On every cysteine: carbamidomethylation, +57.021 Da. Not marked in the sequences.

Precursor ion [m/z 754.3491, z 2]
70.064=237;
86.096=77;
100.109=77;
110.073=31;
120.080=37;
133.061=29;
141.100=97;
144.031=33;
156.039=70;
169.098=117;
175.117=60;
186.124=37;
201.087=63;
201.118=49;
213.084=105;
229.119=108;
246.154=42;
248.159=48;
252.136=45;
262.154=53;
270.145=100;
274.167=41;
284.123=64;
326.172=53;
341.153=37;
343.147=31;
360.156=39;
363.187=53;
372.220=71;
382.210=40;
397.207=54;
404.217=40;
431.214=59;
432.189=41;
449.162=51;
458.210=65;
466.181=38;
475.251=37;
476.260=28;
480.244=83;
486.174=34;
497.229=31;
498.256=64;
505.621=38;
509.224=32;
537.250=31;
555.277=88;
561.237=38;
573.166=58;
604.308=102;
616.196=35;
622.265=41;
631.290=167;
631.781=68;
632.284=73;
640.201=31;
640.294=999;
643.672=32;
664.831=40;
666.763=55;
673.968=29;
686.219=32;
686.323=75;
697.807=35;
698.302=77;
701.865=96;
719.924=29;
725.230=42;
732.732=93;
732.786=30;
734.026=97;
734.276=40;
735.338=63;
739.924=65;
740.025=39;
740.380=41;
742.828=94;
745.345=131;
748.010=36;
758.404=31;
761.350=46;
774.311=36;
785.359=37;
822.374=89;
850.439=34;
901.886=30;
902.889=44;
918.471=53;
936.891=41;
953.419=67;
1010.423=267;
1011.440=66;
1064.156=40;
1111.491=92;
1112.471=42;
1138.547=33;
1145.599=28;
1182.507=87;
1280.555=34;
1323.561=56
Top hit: IDPATGMSMEAAASR
Probability: 99%
Bonds covered: 11 of 14
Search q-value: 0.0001
Protein match: Ribulose bisphosphate carboxylase (rbcL, I3R375)
Residues: 26-40
Peak labels: [(640.29, "y13++"), (1010.42, "y10"), (70.06, "immonium P"), (631.29, "y13-H2O++"), (745.35, "precursor-H2O++"), (169.10, "PA internal"), (229.12, "b2"), (604.31, "y6"), (270.15, "PAT internal"), (1111.49, "y11"), (822.37, "y8"), (555.28, "b6"), (1182.51, "y12"), (480.24, "b5-H2O"), (86.10, "immonium L/I"), (686.32, "b7"), (632.28, "y13-NH3++ 13C"), (631.78, "y13-NH3++"), (953.42, "y9"), (458.21, "PATGM internal"), (498.26, "b5"), (284.12, "DPA internal"), (201.09, "EA internal"), (735.34, "y7"), (175.12, "y1"), (397.21, "b4"), (262.15, "y2"), (326.17, "b3"), (252.14, "PAT-H2O internal"), (697.81, "y14++")]

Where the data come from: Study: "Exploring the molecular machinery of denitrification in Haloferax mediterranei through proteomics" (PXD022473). The biological source of the sample is Haloferax mediterranei ATCC 33500. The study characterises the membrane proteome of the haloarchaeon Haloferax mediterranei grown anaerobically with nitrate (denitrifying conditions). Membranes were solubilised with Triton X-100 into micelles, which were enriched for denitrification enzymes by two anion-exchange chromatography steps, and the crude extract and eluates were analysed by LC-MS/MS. Membrane pellet solubilised with Triton X-100, enriched by DEAE-Sepharose then Q-Sepharose; TCA precipitation, reduction, alkylation, trypsin in-solution digestion, C18 desalting; Agilent 1290 LC with AdvanceBio peptide mapping column, 6550 QTOF, positive ESI, Auto MS/MS top 20. Experimental condition: strain: R-4 (ATCC 33500); material: membrane fraction (detergent micelles); genotype: wild type; treatment: anaerobic with 50 mM nitrate (denitrifying); time: 6 days anaerobic incubation; medium: 20% salt water with 0.5% yeast extract; extract: Triton X-100 solubilised membrane proteins; method: reversed-phase peptide LC, positive ESI QTOF, Auto MS/MS. Protease: trypsin. Tandem mass spectra were obtained by CID.